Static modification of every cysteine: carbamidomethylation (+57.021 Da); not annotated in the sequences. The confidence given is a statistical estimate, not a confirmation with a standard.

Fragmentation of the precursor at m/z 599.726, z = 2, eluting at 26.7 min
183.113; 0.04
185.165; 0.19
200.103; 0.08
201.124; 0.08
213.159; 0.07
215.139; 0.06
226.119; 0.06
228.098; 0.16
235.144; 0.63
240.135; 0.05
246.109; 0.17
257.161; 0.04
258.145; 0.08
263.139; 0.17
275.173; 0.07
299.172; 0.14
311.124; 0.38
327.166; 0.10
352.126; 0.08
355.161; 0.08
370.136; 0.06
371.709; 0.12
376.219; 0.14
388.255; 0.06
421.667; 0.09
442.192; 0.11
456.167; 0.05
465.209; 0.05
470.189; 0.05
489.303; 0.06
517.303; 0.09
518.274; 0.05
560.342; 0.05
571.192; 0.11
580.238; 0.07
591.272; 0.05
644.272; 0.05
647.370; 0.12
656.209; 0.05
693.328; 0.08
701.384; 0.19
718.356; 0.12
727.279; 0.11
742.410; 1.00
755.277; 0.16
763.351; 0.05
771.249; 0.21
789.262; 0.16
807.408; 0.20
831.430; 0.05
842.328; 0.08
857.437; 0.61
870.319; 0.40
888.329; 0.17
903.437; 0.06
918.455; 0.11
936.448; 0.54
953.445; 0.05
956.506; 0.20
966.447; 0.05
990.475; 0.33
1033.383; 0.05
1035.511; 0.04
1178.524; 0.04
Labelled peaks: y2 (311.12), b4 (456.17), b5 (571.19), b6 (789.26), b7 (888.33), b6-H2O (771.25), b7-H2O (870.32), b8-H2O (1033.38)
Top hit: SCAHDW(diox)VYE
Estimated confidence: 90%
Modifications: dioxidation on W6
Formula: C51H67N13O19S
Calculated mass: 1197.4397 Da
Matched intensity: 17%
Bond coverage: 4 of 8

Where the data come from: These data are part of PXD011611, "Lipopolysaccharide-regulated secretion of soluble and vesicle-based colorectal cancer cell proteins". Species: Homo sapiens. Conditions of this sample: health: colorectal cancer. Proteins were digested with trypsin. The instrument was Q Exactive, and the fragmentation method was HCD.